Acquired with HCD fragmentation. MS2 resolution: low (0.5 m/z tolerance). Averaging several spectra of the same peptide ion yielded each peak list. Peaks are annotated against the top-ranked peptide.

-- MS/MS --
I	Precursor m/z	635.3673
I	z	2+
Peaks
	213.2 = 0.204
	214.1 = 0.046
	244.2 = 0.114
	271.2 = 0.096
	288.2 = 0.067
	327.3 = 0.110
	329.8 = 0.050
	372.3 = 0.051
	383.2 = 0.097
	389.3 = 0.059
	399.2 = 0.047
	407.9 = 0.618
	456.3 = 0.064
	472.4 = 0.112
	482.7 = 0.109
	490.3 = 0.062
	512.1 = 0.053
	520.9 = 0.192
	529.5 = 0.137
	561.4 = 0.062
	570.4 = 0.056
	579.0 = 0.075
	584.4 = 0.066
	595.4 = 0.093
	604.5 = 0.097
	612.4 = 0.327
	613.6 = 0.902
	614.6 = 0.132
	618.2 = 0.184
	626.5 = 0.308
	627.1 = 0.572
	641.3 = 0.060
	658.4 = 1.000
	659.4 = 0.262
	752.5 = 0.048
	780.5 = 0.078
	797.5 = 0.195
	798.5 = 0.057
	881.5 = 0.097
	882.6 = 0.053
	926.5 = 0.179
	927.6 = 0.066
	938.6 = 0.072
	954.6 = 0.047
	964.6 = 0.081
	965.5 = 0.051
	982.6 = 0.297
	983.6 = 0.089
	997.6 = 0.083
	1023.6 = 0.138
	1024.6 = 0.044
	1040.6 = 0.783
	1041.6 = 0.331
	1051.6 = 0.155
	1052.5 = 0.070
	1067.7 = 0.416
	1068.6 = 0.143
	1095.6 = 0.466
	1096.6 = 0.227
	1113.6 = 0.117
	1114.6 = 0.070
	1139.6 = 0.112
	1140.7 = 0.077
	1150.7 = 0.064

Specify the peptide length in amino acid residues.
11 residues long.

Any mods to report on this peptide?
No modification to report.

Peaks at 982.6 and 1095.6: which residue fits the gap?
A gap of 113.0 fits leucine or isoleucine (L/I), residue mass 113.1.

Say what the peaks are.
y2 +LR at 288.2, y3 +T at 389.3, y4 +T at 490.3, y5 +A at 561.4, y6 +P at 658.4, y6++ at 329.8, y7++ +R at 407.9, y8++ +E at 472.4, y9++ +N at 529.5, y10++ +V at 579.0, b2 +LV at 213.2, b3 +N at 327.3, b4 +E at 456.3, b5 +R at 612.4, b7 +PA at 780.5, b8 +T at 881.5, b9 +T at 982.6, b10 +L at 1095.6, y2-NH3 at 271.2, y3-NH3 at 372.3, y6-NH3 at 641.3, y7-NH3 at 797.5, y8-NH3 at 926.5, y9-NH3 at 1040.6, y10-NH3 at 1139.6, b5-NH3 at 595.4, b9-H2O at 964.6, a5 at 584.4, a7 at 752.5, a9 at 954.6, precursor-H2O++ at 626.5, y6 13C at 659.4, y7-NH3 13C at 798.5, b8 13C at 882.6, y8-NH3 13C at 927.6, b9 13C at 983.6, y9-NH3 13C at 1041.6, b10 13C at 1096.6, y10-NH3 13C at 1140.7

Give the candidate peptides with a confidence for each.
LVNERPATTLR (0.99)